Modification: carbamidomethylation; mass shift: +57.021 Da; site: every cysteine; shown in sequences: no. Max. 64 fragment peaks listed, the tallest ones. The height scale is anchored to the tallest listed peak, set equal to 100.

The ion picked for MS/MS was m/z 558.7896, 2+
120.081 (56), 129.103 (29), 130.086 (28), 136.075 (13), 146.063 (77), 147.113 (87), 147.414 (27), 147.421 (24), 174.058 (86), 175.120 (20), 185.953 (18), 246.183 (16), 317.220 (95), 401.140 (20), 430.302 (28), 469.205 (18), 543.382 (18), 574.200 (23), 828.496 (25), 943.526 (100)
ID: (+42.01)-MDGNNIIAVK (firm, 99%)
Modifications: acetylation on the N-terminus; Formula: C47H81N13O16S; Share of listed intensity explained: 78%; Species: Trichoplusia ni; Precursor neutral mass: 1115.565 Da; Residues whose order the peaks leave open: G3-N5
Labelled peaks:
943.526 y9
317.220 y3
147.113 y1
174.058 b1
146.063 a1
129.103 y1-H2O
430.302 y4
130.086 y1-NH3
828.496 y8
574.200 b5
401.140 DGNN internal
543.382 y5
246.183 y2

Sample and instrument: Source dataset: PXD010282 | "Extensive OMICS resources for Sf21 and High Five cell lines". Species in the dataset: Spodoptera frugiperda and Trichoplusia ni. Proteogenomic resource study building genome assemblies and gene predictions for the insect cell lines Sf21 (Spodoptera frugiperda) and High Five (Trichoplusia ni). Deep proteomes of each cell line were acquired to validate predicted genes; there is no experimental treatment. Experimental condition: strain: High Five; material: cells; extract: tryptic peptides, high pH reversed-phase prefractionated; method: MaxQuant Andromeda peak list, HCD FTMS. Protease for the digest: trypsin. Charge deconvolution was applied to those fragments whose charge was readable.